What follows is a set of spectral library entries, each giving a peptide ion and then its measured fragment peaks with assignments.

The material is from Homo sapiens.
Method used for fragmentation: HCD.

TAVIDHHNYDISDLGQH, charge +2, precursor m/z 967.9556
• 1781.826  5.9
• 1780.844  10.6
• 1779.814  7.2 = b16
• 1595.740  6.1
• 1482.681  11.6 = b13 iso1
• 1481.680  10.0 = b13
• 1299.576  8.5
• 1298.586  8.3 = y11
• 1279.603  7.7 = b11
• 1166.530  11.5 = b10
• 1161.528  9.1 = y10
• 959.449  27.0 = p-17^2+
• 958.956  14.1 = p-18^2+
• 890.415  6.4 = b16^2+
• 888.426  7.5 = b8
• 826.396  5.7 = b15^2+
• 776.347  6.3
• 774.393  9.7 = b7
• 769.384  8.8 = y7
• 746.397  5.9 = a7
• 741.837  17.4 = b13^2+ iso1
• 741.337  16.0 = b13^2+
• 718.821  17.4 = y12^2+ iso1
• 718.323  13.4 = y12^2+
• 656.297  12.1 = y6
• 649.793  6.9 = y11^2+
• 637.334  10.6 = b6
• 583.768  5.3 = b10^2+
• 569.268  5.3 = y5
• 454.241  32.1 = y4
• 341.157  26.3 = y3
• 284.135  5.7 = y2
• 275.126  6.1 = int(HH)
• 272.161  14.8 = b3
• 267.109  11.8 = y2-17
• 266.126  5.4 = y2-18
• 249.099  6.0
• 173.092  14.2 = b2
• 156.077  100.0 = y1
• 110.072  43.6 = imm(H)
Confidence: 0.99

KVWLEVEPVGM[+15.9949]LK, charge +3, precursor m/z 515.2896
• 884.486  14.1 = b7
• 789.415  4.3 = y7
• 771.403  11.0 = y7-18
• 755.442  41.6 = b6
• 737.428  3.9 = b6-18
• 727.447  9.9 = a6
• 707.407  7.8
• 660.373  100.0 = y6
• 656.375  55.0 = b5
• 642.363  4.6
• 638.364  6.3 = b5-18
• 628.383  7.1 = a5
• 596.375  57.8 = y6-64
• 563.321  24.7 = y5
• 528.273  10.3
• 527.333  13.6 = b4
• 499.326  13.5 = y5-64
• 464.253  44.5 = y4
• 429.212  14.1 = int(WLE)
• 414.248  4.9 = b3
• 401.183  8.1 = int(PVGM[+15.9949])
• 400.254  16.8 = y4-64
• 337.187  6.3
• 330.690  58.2 = y6^2+
• 300.170  6.3 = int(WL)
• 298.691  8.2 = y6-64^2+
• 272.176  4.8 = int(WL-28)
• 260.196  5.6 = y2
• 254.149  5.1 = int(PVG)
• 243.134  4.0 = int(LE)
• 229.118  8.4 = int(EV)
• 213.123  4.8
• 205.064  3.6 = int(GM[+15.9949])
• 201.123  3.9 = int(EV-28)
• 197.128  5.8 = int(PV)
• 183.149  4.6
• 169.133  15.7 = int(PV-28)
• 147.112  4.7 = y1
• 130.050  3.6
• 129.102  11.5 = y1-18
Confidence: 0.99